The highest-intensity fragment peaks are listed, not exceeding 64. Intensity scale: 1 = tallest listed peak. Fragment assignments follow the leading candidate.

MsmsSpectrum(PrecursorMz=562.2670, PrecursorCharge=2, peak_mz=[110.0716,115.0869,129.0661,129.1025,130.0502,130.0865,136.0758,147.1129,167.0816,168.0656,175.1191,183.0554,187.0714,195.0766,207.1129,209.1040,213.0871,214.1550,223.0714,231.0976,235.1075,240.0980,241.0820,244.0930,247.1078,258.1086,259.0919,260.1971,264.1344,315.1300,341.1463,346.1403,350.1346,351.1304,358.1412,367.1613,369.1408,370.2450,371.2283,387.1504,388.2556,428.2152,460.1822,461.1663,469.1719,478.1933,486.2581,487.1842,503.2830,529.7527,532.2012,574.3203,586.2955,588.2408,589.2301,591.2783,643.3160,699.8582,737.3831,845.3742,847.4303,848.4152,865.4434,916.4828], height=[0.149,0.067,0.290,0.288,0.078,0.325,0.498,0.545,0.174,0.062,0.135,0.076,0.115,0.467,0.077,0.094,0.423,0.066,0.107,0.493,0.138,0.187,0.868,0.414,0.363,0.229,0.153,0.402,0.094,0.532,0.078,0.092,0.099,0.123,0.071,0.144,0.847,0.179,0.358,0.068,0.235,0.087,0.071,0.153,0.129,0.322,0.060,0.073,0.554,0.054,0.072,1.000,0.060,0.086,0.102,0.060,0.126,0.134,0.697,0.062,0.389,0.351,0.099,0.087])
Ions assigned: 129.1025 is y1-H2O | 130.0865 is y1-NH3 | 136.0758 is imm(Y) | 147.1129 is y1 | 187.0714 is internal-AD | 207.1129 is internal-YA-CO | 231.0976 is a2 | 235.1075 is internal-YA | 240.0980 is internal-EQ-H2O | 241.0820 is b2-H2O | 244.0930 is internal-DQ | 258.1086 is internal-EQ | 259.0919 is b2 | 260.1971 is y2 | 315.1300 is internal-ADQ | 350.1346 is internal-YAD | 369.1408 is b3-H2O | 370.2450 is y3-H2O | 371.2283 is y3-NH3 | 387.1504 is b3 | 388.2556 is y3 | 428.2152 is internal-ADQL | 478.1933 is internal-QYAD | 486.2581 is y4-NH3 | 503.2830 is y4 | 532.2012 is b4-H2O | 574.3203 is y5 | 737.3831 is y6 | 847.4303 is y7-H2O | 848.4152 is y7-NH3 | 865.4434 is y7
Rank 1: EEQYADQLK
Estimated confidence: 50%
Other candidates: EEQYADQIK, probability 50%
These differ only by I and L, which have the same mass.
Neutral mass: 1122.519 Da

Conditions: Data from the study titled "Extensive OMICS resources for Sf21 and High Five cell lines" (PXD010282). The study covers Spodoptera frugiperda and Trichoplusia ni. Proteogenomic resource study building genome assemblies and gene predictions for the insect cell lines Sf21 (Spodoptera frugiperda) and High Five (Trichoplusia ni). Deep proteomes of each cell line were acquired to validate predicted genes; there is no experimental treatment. Protease for the digest: trypsin. Peaks come from MaxQuant's processed lists, in which most multiply charged fragments are given as 1+.